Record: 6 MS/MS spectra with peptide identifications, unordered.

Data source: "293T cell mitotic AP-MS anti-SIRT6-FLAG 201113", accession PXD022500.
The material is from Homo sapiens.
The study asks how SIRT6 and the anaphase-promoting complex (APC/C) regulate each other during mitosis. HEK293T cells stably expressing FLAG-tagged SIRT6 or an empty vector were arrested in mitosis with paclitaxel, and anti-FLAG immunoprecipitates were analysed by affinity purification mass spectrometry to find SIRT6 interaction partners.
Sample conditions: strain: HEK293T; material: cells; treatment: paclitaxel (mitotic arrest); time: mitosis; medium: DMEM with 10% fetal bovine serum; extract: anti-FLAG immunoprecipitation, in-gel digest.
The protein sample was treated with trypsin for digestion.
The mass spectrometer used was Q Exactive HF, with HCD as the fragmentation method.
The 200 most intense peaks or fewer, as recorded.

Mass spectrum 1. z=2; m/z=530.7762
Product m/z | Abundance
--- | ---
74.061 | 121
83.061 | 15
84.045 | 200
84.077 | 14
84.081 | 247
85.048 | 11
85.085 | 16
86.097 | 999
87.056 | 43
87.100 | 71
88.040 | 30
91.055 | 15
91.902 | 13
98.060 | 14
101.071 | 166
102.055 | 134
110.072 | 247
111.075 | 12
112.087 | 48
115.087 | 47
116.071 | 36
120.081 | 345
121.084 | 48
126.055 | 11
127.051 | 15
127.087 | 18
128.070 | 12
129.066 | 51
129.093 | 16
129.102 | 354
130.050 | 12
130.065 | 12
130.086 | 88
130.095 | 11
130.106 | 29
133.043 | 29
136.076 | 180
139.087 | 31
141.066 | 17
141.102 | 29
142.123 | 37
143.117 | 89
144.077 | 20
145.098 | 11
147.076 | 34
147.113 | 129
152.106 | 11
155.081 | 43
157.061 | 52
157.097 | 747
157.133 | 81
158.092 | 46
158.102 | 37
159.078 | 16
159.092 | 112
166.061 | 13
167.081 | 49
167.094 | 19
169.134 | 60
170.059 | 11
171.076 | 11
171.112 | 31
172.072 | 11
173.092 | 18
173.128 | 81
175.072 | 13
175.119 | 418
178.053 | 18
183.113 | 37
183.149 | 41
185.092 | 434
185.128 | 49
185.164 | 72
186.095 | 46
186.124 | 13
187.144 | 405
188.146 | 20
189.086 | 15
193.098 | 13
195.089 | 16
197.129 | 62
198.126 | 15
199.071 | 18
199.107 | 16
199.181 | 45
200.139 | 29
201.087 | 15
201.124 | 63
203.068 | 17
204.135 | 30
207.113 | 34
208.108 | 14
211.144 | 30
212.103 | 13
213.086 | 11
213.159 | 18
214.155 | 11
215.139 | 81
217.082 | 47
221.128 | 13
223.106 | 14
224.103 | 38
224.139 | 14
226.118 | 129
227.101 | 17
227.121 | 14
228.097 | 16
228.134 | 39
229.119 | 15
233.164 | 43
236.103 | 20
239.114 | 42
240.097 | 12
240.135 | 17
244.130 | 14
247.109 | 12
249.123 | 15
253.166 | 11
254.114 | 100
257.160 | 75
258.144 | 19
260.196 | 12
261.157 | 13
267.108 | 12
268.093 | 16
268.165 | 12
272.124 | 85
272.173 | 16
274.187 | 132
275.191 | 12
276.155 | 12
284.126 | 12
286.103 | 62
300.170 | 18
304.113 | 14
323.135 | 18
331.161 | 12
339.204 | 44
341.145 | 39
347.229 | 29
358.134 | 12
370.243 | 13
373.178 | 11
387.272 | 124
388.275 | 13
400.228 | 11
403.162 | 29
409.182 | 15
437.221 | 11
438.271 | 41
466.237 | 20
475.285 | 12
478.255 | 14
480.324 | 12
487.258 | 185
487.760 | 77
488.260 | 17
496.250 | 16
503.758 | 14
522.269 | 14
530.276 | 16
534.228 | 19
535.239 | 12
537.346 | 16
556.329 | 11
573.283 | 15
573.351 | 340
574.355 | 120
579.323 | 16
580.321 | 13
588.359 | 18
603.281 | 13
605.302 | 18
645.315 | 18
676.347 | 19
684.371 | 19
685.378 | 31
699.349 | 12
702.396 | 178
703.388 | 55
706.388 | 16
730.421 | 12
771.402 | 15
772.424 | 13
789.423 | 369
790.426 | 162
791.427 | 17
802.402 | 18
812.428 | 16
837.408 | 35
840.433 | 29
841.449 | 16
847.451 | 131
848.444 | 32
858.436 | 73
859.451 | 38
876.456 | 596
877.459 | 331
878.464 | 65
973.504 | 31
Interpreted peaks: 84.045 Imm-E-H2O; 85.048 Imm-E-H2O 13C; 86.097 Imm-L/I; 87.100 Imm-L/I 13C; 102.055 Imm-E; 112.087 Imm-R-NH3; 147.076 SS-CO internal; 157.061 SS-H2O internal; 157.097 a2; 158.092 y1-NH3; 158.102 a2 13C; 159.092 Imm-W; 167.081 b2-H2O; 175.072 SS internal; 175.119 y1; 185.092 b2; 185.164 LV-CO internal; 186.095 b2 13C; 189.086 SE-CO internal; 199.071 SE-H2O internal; 213.159 LV internal; 217.082 SE internal; 244.130 a3; 254.114 b3-H2O; 257.160 y2-NH3; 272.124 b3; 274.187 y2; 275.191 y2 13C; 286.103 SSE-H2O internal; 300.170 WL internal; 304.113 SSE internal; 341.145 b4-H2O; 370.243 y3-NH3; 387.272 y3; 388.275 y3 13C; 403.162 SEW internal; 478.255 y8-H2O++; 487.258 y8++; 487.760 y8++ 13C; 488.260 y8++ 13C2; 556.329 y4-NH3; 573.351 y4; 574.355 y4 13C; 702.396 y5; 789.423 y6; 790.426 y6 13C; 791.427 y6 13C2; 876.456 y7; 877.459 y7 13C; 878.464 y7 13C2; 973.504 y8
Peptide call: SPSSEWLVR, probability 0.99
Elemental formula: C47H73N13O15
Monoisotopic mass: 1059.5349 Da
Bonds covered: 8 of 8
Measured neutral mass: 1059.538 Da
Residues whose order the peaks leave open: none

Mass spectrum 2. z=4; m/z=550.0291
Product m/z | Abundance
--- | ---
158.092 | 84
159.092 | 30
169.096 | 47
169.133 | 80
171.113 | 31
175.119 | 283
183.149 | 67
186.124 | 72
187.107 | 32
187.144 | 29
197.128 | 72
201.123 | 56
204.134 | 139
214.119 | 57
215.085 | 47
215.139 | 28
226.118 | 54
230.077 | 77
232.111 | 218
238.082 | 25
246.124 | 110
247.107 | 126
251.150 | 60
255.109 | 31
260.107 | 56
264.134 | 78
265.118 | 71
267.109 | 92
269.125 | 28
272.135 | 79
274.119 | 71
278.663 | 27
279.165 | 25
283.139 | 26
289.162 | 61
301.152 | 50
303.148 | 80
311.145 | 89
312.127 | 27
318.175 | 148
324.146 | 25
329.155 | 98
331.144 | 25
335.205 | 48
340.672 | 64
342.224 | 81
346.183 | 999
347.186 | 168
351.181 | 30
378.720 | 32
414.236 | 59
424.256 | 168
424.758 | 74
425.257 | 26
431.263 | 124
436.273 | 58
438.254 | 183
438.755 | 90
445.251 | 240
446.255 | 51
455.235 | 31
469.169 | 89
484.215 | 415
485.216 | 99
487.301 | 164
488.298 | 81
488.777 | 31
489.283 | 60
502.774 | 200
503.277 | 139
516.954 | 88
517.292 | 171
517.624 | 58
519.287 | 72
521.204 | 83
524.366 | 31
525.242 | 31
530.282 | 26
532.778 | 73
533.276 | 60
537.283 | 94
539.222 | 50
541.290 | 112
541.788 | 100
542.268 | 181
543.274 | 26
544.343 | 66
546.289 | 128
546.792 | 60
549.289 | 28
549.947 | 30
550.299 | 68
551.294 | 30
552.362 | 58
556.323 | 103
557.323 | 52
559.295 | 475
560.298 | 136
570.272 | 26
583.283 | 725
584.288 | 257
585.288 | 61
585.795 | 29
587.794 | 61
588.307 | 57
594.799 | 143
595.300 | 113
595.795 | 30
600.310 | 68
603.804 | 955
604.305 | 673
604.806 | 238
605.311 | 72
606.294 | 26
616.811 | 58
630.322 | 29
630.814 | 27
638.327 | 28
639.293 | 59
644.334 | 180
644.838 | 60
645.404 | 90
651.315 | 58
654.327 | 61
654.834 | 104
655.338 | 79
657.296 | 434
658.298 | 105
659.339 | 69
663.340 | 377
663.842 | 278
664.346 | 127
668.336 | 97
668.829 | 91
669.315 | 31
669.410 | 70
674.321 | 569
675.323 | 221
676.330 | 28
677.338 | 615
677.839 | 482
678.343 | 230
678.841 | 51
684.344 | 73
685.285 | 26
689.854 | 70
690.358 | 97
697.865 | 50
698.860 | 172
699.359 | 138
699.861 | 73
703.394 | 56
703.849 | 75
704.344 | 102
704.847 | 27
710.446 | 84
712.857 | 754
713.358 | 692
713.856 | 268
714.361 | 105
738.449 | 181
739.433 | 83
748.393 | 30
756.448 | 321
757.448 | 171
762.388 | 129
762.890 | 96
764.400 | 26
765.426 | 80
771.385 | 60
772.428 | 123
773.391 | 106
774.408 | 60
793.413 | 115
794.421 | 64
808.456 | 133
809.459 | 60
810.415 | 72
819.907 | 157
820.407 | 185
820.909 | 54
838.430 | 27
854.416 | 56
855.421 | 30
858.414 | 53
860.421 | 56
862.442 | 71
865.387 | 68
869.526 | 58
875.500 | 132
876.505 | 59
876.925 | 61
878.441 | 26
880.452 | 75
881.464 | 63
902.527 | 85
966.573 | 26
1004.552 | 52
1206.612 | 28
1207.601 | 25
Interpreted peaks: 158.092 y1-NH3; 159.092 Imm-W; 169.096 b2-NH3; 171.113 AV internal; 175.119 y1; 186.124 b2; 214.119 NV internal; 230.077 DN internal; 267.109 HE internal; 272.135 y2-NH3; 289.162 y2; 324.146 WH internal; 329.155 y3-NH3; 342.224 b3; 346.183 y3; 347.186 y3 13C; 438.254 b7++; 438.755 b7++ 13C; 445.251 y4; 446.255 y4 13C; 469.169 HESD internal; 502.774 b8++; 503.277 b8++ 13C; 524.366 a5; 537.283 b9-H2O++; 542.268 y5-NH3; 543.274 y5-NH3 13C; 546.289 b9++; 546.792 b9++ 13C; 552.362 b5; 559.295 y5; 560.298 y5 13C; 594.799 b10-H2O++; 595.300 b10-H2O++ 13C; 603.804 b10++; 604.305 b10++ 13C; 604.806 b10++ 13C2; 605.311 b10++ 13C3; 657.296 y6-NH3; 658.298 y6-NH3 13C; 668.336 b11-H2O++; 668.829 b11-NH3++; 674.321 y6; 675.323 y6 13C; 676.330 y6 13C2; 677.338 b11++; 677.839 b11++ 13C; 678.343 b11++ 13C2; 678.841 b11++ 13C3; 703.849 b12-H2O++; 704.344 b12-NH3++; 704.847 b12-NH3++ 13C; 712.857 b12++; 713.358 b12++ 13C; 713.856 b12++ 13C2; 714.361 b12++ 13C3; 762.388 b13++; 762.890 b13++ 13C; 773.391 y7; 819.907 b14++; 820.407 b14++ 13C; 820.909 b14++ 13C2; 875.500 b7; 876.505 b7 13C; 876.925 b15++
Peptide call: GKRPLWHESDFAVDNVGNR, probability 0.99
Elemental formula: C96H145N31O29
Monoisotopic mass: 2196.0824 Da
Bonds covered: 15 of 18
Measured neutral mass: 2196.087 Da
Residues whose order the peaks leave open: G1-K2, P4-L5, W6-H7

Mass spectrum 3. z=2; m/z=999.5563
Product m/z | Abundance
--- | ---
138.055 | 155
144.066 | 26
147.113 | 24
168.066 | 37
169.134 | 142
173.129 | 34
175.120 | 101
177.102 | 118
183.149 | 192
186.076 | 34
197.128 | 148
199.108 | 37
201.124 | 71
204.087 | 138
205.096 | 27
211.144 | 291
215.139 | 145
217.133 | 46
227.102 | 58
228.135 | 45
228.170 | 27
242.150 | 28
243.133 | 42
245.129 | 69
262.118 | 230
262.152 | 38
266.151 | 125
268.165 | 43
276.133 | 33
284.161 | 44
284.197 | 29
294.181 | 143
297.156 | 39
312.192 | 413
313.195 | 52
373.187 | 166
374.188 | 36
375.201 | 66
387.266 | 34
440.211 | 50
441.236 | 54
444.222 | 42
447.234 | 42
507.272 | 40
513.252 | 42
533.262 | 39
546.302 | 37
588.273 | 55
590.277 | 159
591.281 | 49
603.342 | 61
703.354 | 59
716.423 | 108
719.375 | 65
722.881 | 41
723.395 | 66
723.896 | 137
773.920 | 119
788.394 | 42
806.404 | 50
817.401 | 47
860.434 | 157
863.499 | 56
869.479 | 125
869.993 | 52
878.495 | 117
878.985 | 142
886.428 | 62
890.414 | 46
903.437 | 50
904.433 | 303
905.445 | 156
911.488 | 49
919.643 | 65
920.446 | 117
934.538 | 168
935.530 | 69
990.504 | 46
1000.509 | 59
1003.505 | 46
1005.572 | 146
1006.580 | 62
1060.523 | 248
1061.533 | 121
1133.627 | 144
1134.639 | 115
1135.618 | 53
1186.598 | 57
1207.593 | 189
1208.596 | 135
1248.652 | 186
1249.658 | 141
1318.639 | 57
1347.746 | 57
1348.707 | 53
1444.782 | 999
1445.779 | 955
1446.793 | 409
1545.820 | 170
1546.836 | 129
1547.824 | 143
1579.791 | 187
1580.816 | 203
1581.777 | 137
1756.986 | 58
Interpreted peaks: 175.120 y1; 215.139 a2; 243.133 b2; 312.192 a3; 313.195 a3 13C; 387.266 y3; 440.211 PVDQ internal; 603.342 y5; 716.423 y6; 722.881 y13++; 863.499 y7; 869.479 y16-H2O++; 878.495 y16++; 934.538 y8; 1005.572 y9; 1006.580 y9 13C; 1133.627 y10; 1134.639 y10 13C; 1135.618 b11; 1248.652 y11; 1249.658 y11 13C; 1347.746 y12; 1444.782 y13; 1445.779 y13 13C; 1446.793 y13 13C2; 1545.820 y14; 1546.836 y14 13C
Peptide call: EIPLTPVDQAAFLSEVLR, probability 0.90
Elemental formula: C91H148N22O28
Monoisotopic mass: 1997.0833 Da
Bonds covered: 13 of 17
Measured neutral mass: 1997.098 Da
Residues whose order the peaks leave open: E1-I2, P3-L4, S14-E15, V16-L17

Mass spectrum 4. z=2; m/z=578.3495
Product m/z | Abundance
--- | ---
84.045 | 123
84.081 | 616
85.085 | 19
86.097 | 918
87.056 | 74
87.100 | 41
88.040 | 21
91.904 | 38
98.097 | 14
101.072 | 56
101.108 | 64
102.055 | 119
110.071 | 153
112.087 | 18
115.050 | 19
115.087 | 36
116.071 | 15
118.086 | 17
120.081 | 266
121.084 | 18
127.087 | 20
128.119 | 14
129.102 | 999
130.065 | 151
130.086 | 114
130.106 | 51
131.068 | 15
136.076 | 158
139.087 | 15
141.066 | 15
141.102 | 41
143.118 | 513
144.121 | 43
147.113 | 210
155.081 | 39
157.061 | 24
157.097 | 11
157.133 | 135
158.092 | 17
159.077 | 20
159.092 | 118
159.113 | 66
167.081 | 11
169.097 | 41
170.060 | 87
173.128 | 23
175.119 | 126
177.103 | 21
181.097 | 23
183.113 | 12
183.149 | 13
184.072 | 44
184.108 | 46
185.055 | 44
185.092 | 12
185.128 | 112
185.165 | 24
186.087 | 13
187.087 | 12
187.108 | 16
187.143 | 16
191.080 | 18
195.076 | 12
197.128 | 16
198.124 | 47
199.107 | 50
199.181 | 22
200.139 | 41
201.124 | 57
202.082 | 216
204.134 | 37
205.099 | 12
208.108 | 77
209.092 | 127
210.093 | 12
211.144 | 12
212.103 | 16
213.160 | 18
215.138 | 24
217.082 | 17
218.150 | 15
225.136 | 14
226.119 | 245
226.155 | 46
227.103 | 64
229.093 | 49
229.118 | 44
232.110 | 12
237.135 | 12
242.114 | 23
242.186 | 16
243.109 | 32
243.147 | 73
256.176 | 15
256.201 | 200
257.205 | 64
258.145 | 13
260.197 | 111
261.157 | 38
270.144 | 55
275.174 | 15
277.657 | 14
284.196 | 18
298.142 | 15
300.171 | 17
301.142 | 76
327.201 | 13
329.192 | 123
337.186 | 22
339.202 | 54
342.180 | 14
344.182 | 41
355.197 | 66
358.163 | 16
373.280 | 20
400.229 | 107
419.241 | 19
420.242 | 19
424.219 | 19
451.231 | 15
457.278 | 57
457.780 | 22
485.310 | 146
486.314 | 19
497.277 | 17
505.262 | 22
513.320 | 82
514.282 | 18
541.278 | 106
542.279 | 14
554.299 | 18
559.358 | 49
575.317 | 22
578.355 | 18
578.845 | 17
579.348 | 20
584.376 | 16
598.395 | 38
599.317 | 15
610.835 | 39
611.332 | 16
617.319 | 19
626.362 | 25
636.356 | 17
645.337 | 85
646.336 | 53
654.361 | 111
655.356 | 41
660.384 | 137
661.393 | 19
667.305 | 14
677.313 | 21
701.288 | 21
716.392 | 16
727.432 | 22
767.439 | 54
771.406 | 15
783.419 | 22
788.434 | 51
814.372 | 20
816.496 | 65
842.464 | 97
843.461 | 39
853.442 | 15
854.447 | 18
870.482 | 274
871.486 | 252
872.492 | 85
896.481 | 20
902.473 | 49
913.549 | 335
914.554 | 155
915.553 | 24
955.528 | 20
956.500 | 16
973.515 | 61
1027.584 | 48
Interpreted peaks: 84.081 Imm-K-NH3; 85.085 Imm-K-NH3 13C; 86.097 Imm-L/I; 87.056 Imm-N; 87.100 Imm-L/I 13C; 101.108 a1; 129.102 y1-H2O; 130.086 y1-NH3; 130.106 y1-H2O 13C; 147.113 y1; 159.092 Imm-W; 225.136 b2-H2O; 226.119 b2-NH3; 242.114 PGS internal; 242.186 y2-H2O; 243.147 b2; 258.145 GSL internal; 260.197 y2; 355.197 PGSL internal; 373.280 y3; 457.278 y8++; 457.780 y8++ 13C; 541.278 PGSLW internal; 542.279 PGSLW internal 13C; 559.358 y4; 654.361 PGSLWI internal; 783.419 b7; 816.496 y7; 913.549 y8; 914.554 y8 13C; 915.553 y8 13C2; 1027.584 y9
Peptide call: KNPGSLWILK, probability 0.99
Elemental formula: C55H90N14O13
Monoisotopic mass: 1154.6812 Da
Bonds covered: 7 of 9
Measured neutral mass: 1154.684 Da
Residues whose order the peaks leave open: G4-L6

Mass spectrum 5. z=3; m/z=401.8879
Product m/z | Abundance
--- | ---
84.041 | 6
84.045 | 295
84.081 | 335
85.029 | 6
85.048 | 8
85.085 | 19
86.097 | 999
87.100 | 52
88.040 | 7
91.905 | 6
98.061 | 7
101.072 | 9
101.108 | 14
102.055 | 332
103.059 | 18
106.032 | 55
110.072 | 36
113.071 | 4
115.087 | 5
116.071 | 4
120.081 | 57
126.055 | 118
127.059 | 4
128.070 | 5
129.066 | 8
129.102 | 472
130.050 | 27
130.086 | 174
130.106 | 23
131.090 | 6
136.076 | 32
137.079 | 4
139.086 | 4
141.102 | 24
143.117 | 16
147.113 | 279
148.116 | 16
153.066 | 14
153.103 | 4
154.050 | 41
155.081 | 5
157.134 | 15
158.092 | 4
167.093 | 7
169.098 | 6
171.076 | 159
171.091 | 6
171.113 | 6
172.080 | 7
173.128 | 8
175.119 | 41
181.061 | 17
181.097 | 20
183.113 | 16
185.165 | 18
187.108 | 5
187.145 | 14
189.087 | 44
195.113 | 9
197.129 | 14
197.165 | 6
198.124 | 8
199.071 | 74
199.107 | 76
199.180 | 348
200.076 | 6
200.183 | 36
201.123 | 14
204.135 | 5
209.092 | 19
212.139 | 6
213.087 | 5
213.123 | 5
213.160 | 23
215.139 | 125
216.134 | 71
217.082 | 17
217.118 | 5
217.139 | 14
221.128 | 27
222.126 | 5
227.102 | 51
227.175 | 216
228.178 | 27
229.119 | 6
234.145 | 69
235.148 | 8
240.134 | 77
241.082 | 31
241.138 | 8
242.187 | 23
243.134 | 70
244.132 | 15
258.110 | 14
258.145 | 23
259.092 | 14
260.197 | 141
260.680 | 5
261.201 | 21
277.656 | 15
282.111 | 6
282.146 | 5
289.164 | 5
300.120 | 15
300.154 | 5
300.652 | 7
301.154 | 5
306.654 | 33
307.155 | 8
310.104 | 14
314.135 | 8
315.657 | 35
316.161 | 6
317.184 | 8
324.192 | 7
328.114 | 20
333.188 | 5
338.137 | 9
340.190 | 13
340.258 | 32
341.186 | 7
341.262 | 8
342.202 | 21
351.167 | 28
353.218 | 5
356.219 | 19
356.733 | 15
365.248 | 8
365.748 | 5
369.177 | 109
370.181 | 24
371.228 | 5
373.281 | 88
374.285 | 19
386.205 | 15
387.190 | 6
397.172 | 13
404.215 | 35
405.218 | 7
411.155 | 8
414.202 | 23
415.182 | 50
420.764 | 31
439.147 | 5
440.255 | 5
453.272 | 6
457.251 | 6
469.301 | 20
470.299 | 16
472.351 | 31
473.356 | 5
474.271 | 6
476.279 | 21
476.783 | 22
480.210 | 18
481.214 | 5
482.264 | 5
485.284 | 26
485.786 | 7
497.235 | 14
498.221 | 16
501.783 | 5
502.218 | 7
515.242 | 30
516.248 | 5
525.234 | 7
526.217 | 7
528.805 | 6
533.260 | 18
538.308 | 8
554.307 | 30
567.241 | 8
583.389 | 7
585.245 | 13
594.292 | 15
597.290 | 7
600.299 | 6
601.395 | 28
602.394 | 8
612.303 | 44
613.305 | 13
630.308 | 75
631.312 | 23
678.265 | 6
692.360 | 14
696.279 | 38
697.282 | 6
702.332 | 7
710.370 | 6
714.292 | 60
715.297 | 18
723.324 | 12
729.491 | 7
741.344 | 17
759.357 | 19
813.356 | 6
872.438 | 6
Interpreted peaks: 84.045 Imm-E-H2O; 84.081 Imm-K-NH3; 85.048 Imm-E-H2O 13C; 85.085 Imm-K-NH3 13C; 86.097 Imm-L/I; 87.100 Imm-L/I 13C; 101.108 Imm-K; 102.055 a1; 103.059 a1 13C; 129.102 y1-H2O; 130.086 y1-NH3; 130.106 y1-H2O 13C; 131.090 y1-NH3 13C; 147.113 y1; 148.116 y1 13C; 187.145 y3++; 189.087 a2; 199.071 b2-H2O; 200.076 b2-H2O 13C; 217.082 b2; 242.187 y2-H2O; 260.197 y2; 261.201 y2 13C; 324.192 EVL-H2O internal; 328.114 b3-H2O; 342.202 EVL internal; 356.733 y6-NH3++; 365.248 y6++; 365.748 y6++ 13C; 369.177 EEK-H2O internal; 370.181 EEK-H2O internal 13C; 373.281 y3; 374.285 y3 13C; 387.190 EEK internal; 420.764 y7-H2O++; 470.299 KEVL internal; 472.351 y4; 473.356 y4 13C; 485.284 y8-H2O++; 485.786 y8-H2O++ 13C; 528.805 y9-H2O++; 585.245 b5-H2O; 601.395 y5; 602.394 y5 13C; 714.292 b6-H2O; 715.297 b6-H2O 13C; 729.491 y6; 813.356 b7-H2O
Peptide call: ESEEKEVLLK, probability 0.99
Elemental formula: C52H90N12O20
Monoisotopic mass: 1202.6394 Da
Bonds covered: 7 of 9
Measured neutral mass: 1202.642 Da
Residues whose order the peaks leave open: E1-S2

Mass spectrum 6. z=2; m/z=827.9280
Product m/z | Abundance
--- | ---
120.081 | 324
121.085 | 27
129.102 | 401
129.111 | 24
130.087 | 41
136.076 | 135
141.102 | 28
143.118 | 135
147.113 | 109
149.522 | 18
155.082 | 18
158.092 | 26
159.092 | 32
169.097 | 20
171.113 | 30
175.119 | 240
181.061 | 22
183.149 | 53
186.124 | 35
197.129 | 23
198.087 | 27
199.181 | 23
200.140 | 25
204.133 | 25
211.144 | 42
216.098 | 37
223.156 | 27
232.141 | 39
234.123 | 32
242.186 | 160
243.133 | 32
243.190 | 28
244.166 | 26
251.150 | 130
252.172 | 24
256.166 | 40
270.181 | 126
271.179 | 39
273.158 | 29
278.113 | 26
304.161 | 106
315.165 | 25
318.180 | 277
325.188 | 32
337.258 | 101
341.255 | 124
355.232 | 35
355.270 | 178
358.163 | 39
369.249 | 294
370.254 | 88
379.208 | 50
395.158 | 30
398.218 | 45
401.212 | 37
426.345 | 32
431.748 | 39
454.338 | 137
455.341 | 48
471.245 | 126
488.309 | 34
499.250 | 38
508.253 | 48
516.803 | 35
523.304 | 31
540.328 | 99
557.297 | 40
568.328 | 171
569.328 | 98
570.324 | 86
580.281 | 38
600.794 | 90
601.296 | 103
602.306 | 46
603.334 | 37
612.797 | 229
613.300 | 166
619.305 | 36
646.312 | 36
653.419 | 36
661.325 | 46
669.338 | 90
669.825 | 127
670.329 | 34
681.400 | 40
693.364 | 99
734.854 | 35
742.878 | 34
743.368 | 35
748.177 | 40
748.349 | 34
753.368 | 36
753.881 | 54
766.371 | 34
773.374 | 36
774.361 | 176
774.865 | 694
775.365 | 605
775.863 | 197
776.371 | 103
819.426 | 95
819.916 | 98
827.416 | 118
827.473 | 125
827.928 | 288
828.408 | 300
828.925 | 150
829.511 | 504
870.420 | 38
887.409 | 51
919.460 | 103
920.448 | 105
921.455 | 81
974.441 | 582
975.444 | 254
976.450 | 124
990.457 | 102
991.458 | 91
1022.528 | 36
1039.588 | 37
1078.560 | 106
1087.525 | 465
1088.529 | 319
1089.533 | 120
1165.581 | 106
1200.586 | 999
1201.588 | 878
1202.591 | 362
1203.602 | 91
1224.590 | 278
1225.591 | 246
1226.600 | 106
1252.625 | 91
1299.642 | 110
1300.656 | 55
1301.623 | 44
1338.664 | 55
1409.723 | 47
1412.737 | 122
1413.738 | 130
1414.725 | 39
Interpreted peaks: 120.081 Imm-F; 121.085 Imm-F 13C; 143.118 a2; 158.092 y1-NH3; 171.113 b2; 175.119 y1; 232.141 y2; 315.165 LSN internal; 318.180 b3; 379.208 y3; 398.218 FLH internal; 508.253 y4; 540.328 a5; 568.328 b5; 569.328 b5 13C; 612.797 y10++; 613.300 y10++ 13C; 669.338 y11++; 681.400 b6; 742.878 y12++; 773.374 y6; 819.426 prec-NH3++; 827.928 prec++; 887.409 y7; 974.441 y8; 975.444 y8 13C; 976.450 y8 13C2; 1087.525 y9; 1088.529 y9 13C; 1089.533 y9 13C2; 1224.590 y10; 1225.591 y10 13C; 1226.600 y10 13C2
Peptide call: GIFLHLSNQHEFGR, probability 0.99
Elemental formula: C75H111N23O20
Monoisotopic mass: 1653.8376 Da
Bonds covered: 11 of 13
Measured neutral mass: 1653.841 Da
Residues whose order the peaks leave open: G1-I2, Q9-H10